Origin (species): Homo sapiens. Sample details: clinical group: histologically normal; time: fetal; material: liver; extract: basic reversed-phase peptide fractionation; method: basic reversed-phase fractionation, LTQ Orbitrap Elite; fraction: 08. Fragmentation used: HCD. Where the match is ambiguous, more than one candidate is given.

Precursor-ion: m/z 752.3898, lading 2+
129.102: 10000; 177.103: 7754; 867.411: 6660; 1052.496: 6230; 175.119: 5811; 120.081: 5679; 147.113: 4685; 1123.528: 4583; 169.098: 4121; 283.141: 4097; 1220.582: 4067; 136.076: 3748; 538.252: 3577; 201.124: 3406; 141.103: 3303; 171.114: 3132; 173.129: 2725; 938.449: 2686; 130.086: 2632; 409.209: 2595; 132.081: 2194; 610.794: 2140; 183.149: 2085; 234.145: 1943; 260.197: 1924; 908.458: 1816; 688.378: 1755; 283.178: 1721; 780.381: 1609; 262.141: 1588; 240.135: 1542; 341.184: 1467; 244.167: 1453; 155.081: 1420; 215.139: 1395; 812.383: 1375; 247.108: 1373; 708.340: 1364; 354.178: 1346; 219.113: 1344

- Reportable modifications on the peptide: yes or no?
  No, none to report.

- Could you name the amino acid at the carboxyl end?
  It is lysine (K).

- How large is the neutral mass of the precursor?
  1502.765 Da, i.e. (m/z − 1.00728) × 2.

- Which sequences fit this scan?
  {"IGLPANASLEEFDK": "very strong, 99%"}

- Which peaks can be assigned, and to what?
  120.081  imm. F
129.102  y1-H2O
130.086  y1-NH3
141.103  internal PA-CO
147.113  y1
169.098  internal PA
171.114  b2
173.129  internal SL-CO
201.124  internal SL
262.141  y2
283.141  internal PAN
354.178  internal PANA
409.209  y3
538.252  y4
610.794  y11^2+
780.381  y6
867.411  y7
938.449  y8
1052.496  y9
1123.528  y10
1220.582  y11

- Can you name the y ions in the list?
  y1, y2, y3, y4, y6, y7, y8, y9, y10 and y11.

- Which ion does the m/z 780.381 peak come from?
  Identity of m/z 780.381: y6 - the last 6 residues (LEEFDK), charge 1+.

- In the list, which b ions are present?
  b2.